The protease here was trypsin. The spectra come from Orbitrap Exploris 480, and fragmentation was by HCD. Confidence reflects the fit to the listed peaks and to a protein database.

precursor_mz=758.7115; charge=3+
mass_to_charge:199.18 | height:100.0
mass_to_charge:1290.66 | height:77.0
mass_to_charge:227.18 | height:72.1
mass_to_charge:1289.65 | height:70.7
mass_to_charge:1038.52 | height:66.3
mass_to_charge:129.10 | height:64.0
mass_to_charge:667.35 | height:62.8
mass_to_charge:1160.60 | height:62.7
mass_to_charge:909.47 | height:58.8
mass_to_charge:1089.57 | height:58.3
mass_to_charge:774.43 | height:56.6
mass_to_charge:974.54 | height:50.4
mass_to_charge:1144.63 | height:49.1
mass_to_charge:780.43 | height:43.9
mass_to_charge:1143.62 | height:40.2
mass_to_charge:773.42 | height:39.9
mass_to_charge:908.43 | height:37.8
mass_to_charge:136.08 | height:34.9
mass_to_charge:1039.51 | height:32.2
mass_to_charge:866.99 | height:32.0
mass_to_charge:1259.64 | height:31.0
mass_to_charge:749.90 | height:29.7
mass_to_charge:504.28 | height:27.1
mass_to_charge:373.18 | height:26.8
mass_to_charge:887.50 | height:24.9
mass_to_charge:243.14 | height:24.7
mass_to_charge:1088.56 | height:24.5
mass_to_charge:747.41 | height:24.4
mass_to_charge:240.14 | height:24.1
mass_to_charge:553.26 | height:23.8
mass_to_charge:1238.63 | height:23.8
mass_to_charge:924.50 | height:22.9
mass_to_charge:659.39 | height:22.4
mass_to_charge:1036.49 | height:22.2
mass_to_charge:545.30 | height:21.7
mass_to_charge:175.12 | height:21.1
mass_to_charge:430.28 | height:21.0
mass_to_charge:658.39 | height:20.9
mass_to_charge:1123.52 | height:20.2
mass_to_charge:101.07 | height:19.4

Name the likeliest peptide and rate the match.
YGYRAPEAQSLEELYELSR, probability 0.99

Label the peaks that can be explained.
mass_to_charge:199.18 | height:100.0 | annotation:?
mass_to_charge:1290.66 | height:77.0 | annotation:?
mass_to_charge:227.18 | height:72.1 | annotation:?
mass_to_charge:1289.65 | height:70.7 | annotation:?
mass_to_charge:1038.52 | height:66.3 | annotation:y8
mass_to_charge:129.10 | height:64.0 | annotation:?
mass_to_charge:667.35 | height:62.8 | annotation:y5
mass_to_charge:1160.60 | height:62.7 | annotation:?
mass_to_charge:909.47 | height:58.8 | annotation:y7
mass_to_charge:1089.57 | height:58.3 | annotation:?
mass_to_charge:774.43 | height:56.6 | annotation:?
mass_to_charge:974.54 | height:50.4 | annotation:?
mass_to_charge:1144.63 | height:49.1 | annotation:?
mass_to_charge:780.43 | height:43.9 | annotation:y6
mass_to_charge:1143.62 | height:40.2 | annotation:?
mass_to_charge:773.42 | height:39.9 | annotation:?
mass_to_charge:908.43 | height:37.8 | annotation:b8
mass_to_charge:136.08 | height:34.9 | annotation:immonium Y
mass_to_charge:1039.51 | height:32.2 | annotation:?
mass_to_charge:866.99 | height:32.0 | annotation:?
mass_to_charge:1259.64 | height:31.0 | annotation:?
mass_to_charge:749.90 | height:29.7 | annotation:?
mass_to_charge:504.28 | height:27.1 | annotation:y4
mass_to_charge:373.18 | height:26.8 | annotation:?
mass_to_charge:887.50 | height:24.9 | annotation:?
mass_to_charge:243.14 | height:24.7 | annotation:?
mass_to_charge:1088.56 | height:24.5 | annotation:?
mass_to_charge:747.41 | height:24.4 | annotation:?
mass_to_charge:240.14 | height:24.1 | annotation:?
mass_to_charge:553.26 | height:23.8 | annotation:b10-H2O^2+
mass_to_charge:1238.63 | height:23.8 | annotation:y10
mass_to_charge:924.50 | height:22.9 | annotation:?
mass_to_charge:659.39 | height:22.4 | annotation:?
mass_to_charge:1036.49 | height:22.2 | annotation:b9
mass_to_charge:545.30 | height:21.7 | annotation:?
mass_to_charge:175.12 | height:21.1 | annotation:y1
mass_to_charge:430.28 | height:21.0 | annotation:?
mass_to_charge:658.39 | height:20.9 | annotation:?
mass_to_charge:1123.52 | height:20.2 | annotation:b10
mass_to_charge:101.07 | height:19.4 | annotation:immonium Q
Further peaks fit a co-eluting peptide: LLEADSLDIDALAR (2+, m/z 757.91): b2 227.18; y4 430.28; y5 545.30; y6 658.39; y7 773.42; y10 1088.56